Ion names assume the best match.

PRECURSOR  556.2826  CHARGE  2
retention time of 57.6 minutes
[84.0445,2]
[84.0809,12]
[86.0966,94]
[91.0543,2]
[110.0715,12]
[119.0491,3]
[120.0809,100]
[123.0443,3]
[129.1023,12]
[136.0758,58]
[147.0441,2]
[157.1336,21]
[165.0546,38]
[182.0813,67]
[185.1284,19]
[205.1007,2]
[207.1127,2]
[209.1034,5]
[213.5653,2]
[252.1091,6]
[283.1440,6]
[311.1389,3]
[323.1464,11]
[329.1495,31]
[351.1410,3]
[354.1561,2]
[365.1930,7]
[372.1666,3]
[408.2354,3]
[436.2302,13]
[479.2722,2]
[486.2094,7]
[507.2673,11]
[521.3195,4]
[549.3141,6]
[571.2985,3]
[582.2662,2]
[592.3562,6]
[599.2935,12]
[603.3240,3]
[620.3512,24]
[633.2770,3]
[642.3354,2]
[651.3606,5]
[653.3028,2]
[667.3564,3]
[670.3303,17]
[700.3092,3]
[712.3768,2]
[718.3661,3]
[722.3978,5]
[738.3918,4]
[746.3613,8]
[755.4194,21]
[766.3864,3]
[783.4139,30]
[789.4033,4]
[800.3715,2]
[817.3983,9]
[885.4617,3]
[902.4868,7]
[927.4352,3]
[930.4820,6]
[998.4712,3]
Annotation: 86.0966: Imm-L/I | 110.0715: Imm-H | 120.0809: Imm-F | 136.0758: Imm-Y | 157.1336: a(2) | 182.0813: y(1) | 185.1284: b(2) | 209.1034: HA internal | 252.1091: NH internal | 311.1389: y(2)-H2O | 323.1464: NHA internal | 329.1495: y(2) | 365.1930: INH internal | 372.1666: HAY internal | 436.2302: AINH internal | 486.2094: NHAY internal | 521.3195: a(5) | 549.3141: b(5) | 592.3562: a(6) | 603.3240: b(6)-NH3 | 620.3512: b(6) | 700.3092: y(5) | 755.4194: a(7) | 766.3864: b(7)-NH3 | 783.4139: b(7) | 902.4868: a(8) | 927.4352: y(7) | 930.4820: b(8) | 998.4712: y(8)
Rank 1: LAINHAYFY (firm)
Modified residues: none
Cleavages seen: 7 of 8
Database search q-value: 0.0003
Source protein: Prostaglandin E2 receptor EP4 subtype (PTGER4, P35408)
Residues: 119-127
Measured neutral mass: 1110.551 Da
Residues whose order the peaks leave open: I3-N4

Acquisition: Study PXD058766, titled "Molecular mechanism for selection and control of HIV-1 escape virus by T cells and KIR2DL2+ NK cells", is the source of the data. Organisms in this study: Homo sapiens and Human immunodeficiency virus 1. Sample details: strain: CD4.221-C*12:02; material: B lymphoblastoid cells; treatment: HIV-1 NL4-3 PolV472A infection; genotype: virus Pol V472A mutant; time: 3 days post infection; extract: HLA class I peptides (W6/32 immunoprecipitation); fraction: even fraction pool. Which protease was used? None; the peptides were measured undigested. The instrument was Q Exactive HF.